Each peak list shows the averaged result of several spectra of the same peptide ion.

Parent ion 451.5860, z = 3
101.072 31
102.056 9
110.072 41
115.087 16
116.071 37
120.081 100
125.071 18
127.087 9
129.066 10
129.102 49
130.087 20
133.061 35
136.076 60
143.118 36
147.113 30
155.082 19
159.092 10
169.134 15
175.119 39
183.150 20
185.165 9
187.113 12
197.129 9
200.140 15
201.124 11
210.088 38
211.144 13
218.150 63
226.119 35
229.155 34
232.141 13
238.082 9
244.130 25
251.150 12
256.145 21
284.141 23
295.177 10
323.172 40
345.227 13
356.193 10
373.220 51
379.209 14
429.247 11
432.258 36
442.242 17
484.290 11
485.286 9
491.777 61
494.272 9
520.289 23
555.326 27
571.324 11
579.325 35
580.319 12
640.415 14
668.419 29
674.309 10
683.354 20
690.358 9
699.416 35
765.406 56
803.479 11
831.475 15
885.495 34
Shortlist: {"GALHPGLQFSLGR": "99%"}
Modified residues: none
Monoisotopic mass: 1351.7361 Da
Matched intensity: 22%
Backbone bonds with an ion: 7 of 12
Annotated peaks:
* 175.119 = y1 +R
* 232.141 = y2 +G
* 345.227 = y3 +L
* 432.258 = y4 +S
* 579.325 = y5 +F
* 129.066 = b2 +GA
* 379.209 = b4 +LH
* 690.358 = y6-NH3
* 101.072 = a2
* 110.072 = imm(H)
* 120.081 = imm(F)
* 580.319 = y5 isotope

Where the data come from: The biological material was derived from Escherichia coli. Frag. method: HCD.